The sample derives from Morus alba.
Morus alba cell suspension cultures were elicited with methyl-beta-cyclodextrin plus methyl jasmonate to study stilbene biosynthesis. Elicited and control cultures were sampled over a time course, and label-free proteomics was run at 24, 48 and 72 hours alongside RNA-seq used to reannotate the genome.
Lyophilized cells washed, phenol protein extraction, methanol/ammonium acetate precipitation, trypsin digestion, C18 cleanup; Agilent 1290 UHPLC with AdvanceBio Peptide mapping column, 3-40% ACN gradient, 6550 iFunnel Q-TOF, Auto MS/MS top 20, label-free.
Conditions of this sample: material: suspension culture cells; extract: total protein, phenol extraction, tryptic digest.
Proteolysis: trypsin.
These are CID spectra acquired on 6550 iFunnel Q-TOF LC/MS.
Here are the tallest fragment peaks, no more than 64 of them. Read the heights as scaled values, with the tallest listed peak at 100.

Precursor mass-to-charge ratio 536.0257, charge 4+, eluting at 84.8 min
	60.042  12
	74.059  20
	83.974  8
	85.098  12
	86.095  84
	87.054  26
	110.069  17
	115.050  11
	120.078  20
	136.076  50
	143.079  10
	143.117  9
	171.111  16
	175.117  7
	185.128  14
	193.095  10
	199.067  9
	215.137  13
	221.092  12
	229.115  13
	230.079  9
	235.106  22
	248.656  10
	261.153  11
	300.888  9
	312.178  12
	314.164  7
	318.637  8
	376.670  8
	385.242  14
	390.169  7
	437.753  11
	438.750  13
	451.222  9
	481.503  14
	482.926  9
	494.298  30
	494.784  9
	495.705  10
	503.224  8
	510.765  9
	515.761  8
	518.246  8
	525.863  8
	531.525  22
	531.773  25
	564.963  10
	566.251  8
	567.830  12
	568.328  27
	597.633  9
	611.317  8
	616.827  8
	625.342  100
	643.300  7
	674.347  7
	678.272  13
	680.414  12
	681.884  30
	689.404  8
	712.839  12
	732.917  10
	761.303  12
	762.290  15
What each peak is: 175.117 (y1 +R), 312.178 (y2 +H), 248.656 (y4++ +AL), 680.414 (y6 +AI), 437.753 (y8++ +GH), 494.298 (y9++ +I), 567.830 (y10++ +F), 625.342 (y11++ +D), 681.884 (y12++ +L), 564.963 (y15+++ +DNT), 221.092 (b2 +YG), 678.272 (b6), 616.827 (y11-NH3++), 761.303 (b7-H2O), 762.290 (b7-NH3), 193.095 (a2), 531.525 (precursor-H2O++++), 531.773 (precursor-NH3++++), 143.117 (GL-CO internal), 171.111 (GL internal), 185.128 (AI internal), 215.137 (TL internal), 230.079 (DN internal), 74.059 (Imm-T), 86.095 (Imm-L/I), 87.054 (Imm-N), 110.069 (Imm-H), 120.078 (Imm-F), 136.076 (Imm-Y)
Matches:
1. YGLDDNTLDFIGHAIALHR: 99%
Chemical formula: C96H145N27O29 | Matched intensity: 63% | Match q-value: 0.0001 | Protein: Guanosine nucleotide diphosphate dissociation inhibitor (L484_020326, W9RN40) | Observed mass: 2140.074 Da | Residues the ladder does not order: Y1-G2, L3-D4, D5-N6, G12-H13, A14-I15, A16-L17